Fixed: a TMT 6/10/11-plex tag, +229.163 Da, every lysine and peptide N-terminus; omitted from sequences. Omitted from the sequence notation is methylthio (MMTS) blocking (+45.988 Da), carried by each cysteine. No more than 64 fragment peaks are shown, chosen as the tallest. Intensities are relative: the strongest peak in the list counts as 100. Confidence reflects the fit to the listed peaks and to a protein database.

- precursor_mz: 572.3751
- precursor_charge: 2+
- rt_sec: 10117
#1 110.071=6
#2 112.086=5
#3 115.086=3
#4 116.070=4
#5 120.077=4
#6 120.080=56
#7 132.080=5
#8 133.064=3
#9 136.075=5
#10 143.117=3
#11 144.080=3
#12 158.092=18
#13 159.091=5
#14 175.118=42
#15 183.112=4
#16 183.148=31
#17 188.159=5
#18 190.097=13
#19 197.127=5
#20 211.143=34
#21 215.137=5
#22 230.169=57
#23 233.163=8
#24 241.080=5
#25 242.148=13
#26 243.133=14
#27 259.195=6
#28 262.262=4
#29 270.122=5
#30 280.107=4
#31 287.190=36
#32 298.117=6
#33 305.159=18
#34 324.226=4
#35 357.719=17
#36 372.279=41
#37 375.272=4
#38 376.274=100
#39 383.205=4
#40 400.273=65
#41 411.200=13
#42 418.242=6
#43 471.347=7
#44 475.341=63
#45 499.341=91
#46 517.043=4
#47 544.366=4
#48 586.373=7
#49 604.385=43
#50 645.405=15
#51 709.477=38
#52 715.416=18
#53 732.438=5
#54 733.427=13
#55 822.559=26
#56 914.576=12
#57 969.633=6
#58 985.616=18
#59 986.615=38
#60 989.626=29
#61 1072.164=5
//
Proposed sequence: GLVPILFR, confident, 98%
Modifications: only the fixed ones
Chemical formula: C53[13C]4H95N12[15N]O11
Monoisotopic mass: 1142.7379 Da
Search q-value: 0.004
Observed mass: 1142.736 Da
Peaks accounted for: 175.118 y1 | 645.405 y5 | 287.190 b1 | 400.273 b2 | 499.341 b3 | 709.477 b5 | 822.559 b6 | 969.633 b7 | 158.092 y1-NH3 | 305.159 y2-NH3 | 418.242 y3-NH3 | 259.195 a1 | 372.279 a2 | 471.347 a3 | 183.148 PI-CO internal | 197.127 VP internal | 211.143 PI internal | 324.226 PIL internal | 112.086 Imm-R-NH3 | 120.080 Imm-F | 230.169 tag ion

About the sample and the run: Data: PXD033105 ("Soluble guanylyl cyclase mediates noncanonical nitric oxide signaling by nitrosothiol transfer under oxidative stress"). Species in the dataset: Mus musculus and Rattus norvegicus. Peptides were produced with trypsin as the protease. Acquisition instrument: Q Exactive HF.